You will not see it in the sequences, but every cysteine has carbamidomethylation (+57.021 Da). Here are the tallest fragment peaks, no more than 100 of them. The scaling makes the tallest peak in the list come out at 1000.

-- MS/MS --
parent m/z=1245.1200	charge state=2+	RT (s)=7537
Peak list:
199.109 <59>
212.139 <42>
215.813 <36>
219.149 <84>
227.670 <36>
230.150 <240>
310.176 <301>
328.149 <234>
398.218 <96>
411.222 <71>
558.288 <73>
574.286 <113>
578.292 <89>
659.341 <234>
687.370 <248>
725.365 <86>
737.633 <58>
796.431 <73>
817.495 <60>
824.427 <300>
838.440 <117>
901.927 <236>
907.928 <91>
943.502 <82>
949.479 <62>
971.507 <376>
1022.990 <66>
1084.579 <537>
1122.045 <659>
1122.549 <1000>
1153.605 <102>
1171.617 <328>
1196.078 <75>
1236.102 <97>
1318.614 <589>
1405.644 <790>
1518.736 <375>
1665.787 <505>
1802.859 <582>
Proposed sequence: VFPTEIHFISPSGESTTTFTKY
Certainty: 99%
Molecular formula: C116H169N25O36; Theoretical neutral mass: 2488.2162 Da; Share of listed intensity explained: 95%; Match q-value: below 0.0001; Residues the ladder does not order: V1-F2, P3-T4, P11-T17, K21-Y22
Explained peaks: 1122.549 [y20(2+) 13C], 1405.644 [y13], 1122.045 [y20(2+)], 1318.614 [y12], 1802.859 [y16], 1084.579 [b9], 1665.787 [y15], 971.507 [b8], 1518.736 [y14], 1171.617 [b10], 310.176 [y2], 824.427 [b7], 687.370 [b6], 230.150 [int. TK], 901.927 [y16(2+)], 659.341 [y5], 328.149 [int. PTE], 574.286 [b5], 1153.605 [b10-H2O], 1236.102 [parent-H2O(2+)], 398.218 [int. IHF], 578.292 [int. PTEIH], 725.365 [int. PTEIHF], 219.149 [a2], 943.502 [a8], 558.288 [y4], 796.431 [a7], 411.222 [y3], 1022.990 [y18(2+)], 949.479 [y17-H2O(2+)], 199.109 [int. PT], 212.139 [int. TK-H2O]

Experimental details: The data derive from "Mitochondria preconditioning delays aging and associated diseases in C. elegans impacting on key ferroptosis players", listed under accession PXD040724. Taxonomy: Caenorhabditis elegans. The study asks whether mild iron depletion, through frataxin silencing or the iron chelator bipyridine, protects C. elegans against hypoxia-, age- and proteotoxicity-induced neuromuscular decline, possibly by counteracting ferroptosis. Proteomics of worm lysates was used to examine the mechanism. Sample details: material: whole worms; extract: tryptic digest of worm lysate. Protein cleavage by trypsin. Which instrument? Q Exactive.